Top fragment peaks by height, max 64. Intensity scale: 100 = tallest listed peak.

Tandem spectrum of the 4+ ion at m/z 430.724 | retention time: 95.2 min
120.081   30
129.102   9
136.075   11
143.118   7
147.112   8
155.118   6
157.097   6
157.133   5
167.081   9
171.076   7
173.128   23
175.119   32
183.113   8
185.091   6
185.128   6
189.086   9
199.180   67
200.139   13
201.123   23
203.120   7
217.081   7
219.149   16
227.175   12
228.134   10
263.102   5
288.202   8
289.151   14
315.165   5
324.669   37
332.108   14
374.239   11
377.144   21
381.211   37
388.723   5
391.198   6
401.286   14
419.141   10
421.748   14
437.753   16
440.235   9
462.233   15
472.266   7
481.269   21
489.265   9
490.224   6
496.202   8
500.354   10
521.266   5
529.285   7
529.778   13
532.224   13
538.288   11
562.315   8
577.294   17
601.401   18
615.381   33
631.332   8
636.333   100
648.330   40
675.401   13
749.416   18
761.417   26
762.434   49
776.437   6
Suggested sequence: LSTDDLNSLIAHAH(+57.02)R 70%
Identified fragments:
175.119	y1
440.235	y3
577.294	y4
289.151	y4²⁺
648.330	y5
324.669	y5²⁺
761.417	y6
381.211	y6²⁺
437.753	y7²⁺
481.269	y8²⁺
538.288	y9²⁺
201.123	b2
532.224	b5
472.266	y8-H2O²⁺
529.285	y9-H2O²⁺
529.778	y9-NH3²⁺
183.113	b2-H2O
173.128	a2
315.165	internal LNS
332.108	internal TDD
419.141	internal STDD

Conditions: The sample was prepared from Mus musculus. Conditions of this sample: genotype: wild type. For digestion, trypsin was used. Fragment spectra were generated by HCD and measured on Q Exactive Plus.